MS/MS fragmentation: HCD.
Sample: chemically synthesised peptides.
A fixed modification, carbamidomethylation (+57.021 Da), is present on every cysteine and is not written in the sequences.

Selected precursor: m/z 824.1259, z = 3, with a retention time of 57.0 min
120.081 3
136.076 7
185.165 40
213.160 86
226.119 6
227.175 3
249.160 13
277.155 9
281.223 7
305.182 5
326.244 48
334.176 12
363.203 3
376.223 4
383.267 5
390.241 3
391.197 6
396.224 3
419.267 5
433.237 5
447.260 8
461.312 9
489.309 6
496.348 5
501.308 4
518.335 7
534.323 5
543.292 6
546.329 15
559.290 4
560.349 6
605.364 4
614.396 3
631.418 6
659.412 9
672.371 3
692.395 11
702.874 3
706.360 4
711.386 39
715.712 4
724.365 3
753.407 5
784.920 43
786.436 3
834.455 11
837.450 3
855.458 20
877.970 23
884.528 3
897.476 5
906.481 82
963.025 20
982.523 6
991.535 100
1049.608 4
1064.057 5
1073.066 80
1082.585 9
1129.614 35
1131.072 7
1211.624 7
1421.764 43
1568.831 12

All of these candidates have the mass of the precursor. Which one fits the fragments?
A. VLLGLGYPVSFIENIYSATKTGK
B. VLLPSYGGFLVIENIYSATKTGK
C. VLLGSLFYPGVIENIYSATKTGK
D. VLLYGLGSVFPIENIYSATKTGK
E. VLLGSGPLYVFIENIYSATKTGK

Result: D, VLLYGLGSVFPIENIYSATKTGK. Looking at matched b and y ions, we get 14 for A, 11 for B, 12 for C, 24 for D and 12 for E.

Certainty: near certain
Labelled peaks: 305.18 is y3 | 534.32 is y5 | 605.36 is y6 | 692.40 is y7 | 855.46 is y8 | 1082.59 is y10 | 1211.62 is y11 | 1421.76 is y13 | 711.39 is y13++ | 1568.83 is y14 | 784.92 is y14++ | 834.46 is y15++ | 877.97 is y16++ | 906.48 is y17++ | 963.03 is y18++ | 991.54 is y19++ | 1073.07 is y20++ | 715.71 is y20+++ | 1129.61 is y21++ | 753.41 is y21+++ | 213.16 is b2 | 326.24 is b3 | 489.31 is b4 | 546.33 is b5 | 659.41 is b6 | 1049.61 is b10 | 837.45 is y8-H2O | 702.87 is y13-NH3++ | 897.48 is y17-H2O++ | 982.52 is y19-H2O++ | 1064.06 is y20-H2O++ | 884.53 is b9-H2O | 185.17 is a2 | 461.31 is a4 | 518.34 is a5 | 631.42 is a6 | 227.18 is internal-LL | 249.16 is internal-LY-CO | 277.16 is internal-LY | 334.18 is internal-LYG | 390.24 is internal-LLY | 391.20 is internal-NIY | 447.26 is internal-LLYG | 120.08 is imm. F | 136.08 is imm. Y